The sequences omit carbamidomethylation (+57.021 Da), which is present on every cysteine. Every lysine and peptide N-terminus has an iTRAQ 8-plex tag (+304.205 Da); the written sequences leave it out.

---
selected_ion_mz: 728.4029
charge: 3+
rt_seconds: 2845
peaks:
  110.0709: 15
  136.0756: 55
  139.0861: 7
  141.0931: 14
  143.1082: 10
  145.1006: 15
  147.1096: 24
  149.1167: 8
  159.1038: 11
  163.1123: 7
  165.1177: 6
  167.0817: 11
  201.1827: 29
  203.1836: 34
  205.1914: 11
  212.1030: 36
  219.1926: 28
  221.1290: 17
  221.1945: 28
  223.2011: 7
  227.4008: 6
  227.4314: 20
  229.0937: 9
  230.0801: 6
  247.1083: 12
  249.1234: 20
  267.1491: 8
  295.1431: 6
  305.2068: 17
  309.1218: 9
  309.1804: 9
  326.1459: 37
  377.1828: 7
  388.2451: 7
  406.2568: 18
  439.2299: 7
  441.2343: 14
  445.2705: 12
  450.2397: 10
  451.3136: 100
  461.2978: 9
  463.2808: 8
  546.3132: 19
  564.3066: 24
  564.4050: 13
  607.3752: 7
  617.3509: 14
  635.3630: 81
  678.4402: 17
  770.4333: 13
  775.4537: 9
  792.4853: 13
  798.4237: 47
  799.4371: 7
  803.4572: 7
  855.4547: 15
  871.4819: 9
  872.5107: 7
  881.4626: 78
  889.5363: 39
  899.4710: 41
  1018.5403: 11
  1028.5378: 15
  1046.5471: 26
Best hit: TGTAYTFFTPNNIK
ID confidence: 99%
Mods: only the fixed ones
Elemental formula: C87[13C]14H155N23[15N]2O28
Theoretical neutral mass: 2182.1884 Da
Explained intensity: 64%
Backbone bonds with an ion: 11 of 13
Order not fixed by the main ion series: T3-A4, F8-T9
Marked peaks: 451.3136 = y1; 564.4050 = y2; 678.4402 = y3; 792.4853 = y4; 889.5363 = y5; 445.2705 = y5^2; 406.2568 = b1; 463.2808 = b2; 635.3630 = b4; 798.4237 = b5; 899.4710 = b6; 1046.5471 = b7; 775.4537 = y4-17; 872.5107 = y5-17; 546.3132 = b3-18; 617.3509 = b4-18; 881.4626 = b6-18; 1028.5378 = b7-18; 770.4333 = a5; 871.4819 = a6; 1018.5403 = a7; 212.1030 = PN internal; 221.1290 = TF-28 internal; 229.0937 = NN internal; 249.1234 = TF internal; 267.1491 = FF-28 internal; 295.1431 = FF internal; 326.1459 = PNN internal; 439.2299 = PNNI internal; 136.0756 = Y immonium

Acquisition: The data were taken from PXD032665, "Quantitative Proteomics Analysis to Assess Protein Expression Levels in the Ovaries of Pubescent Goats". Origin (species): Capra hircus. Protease used: trypsin. The experiment used Q Exactive HF as its mass spectrometer.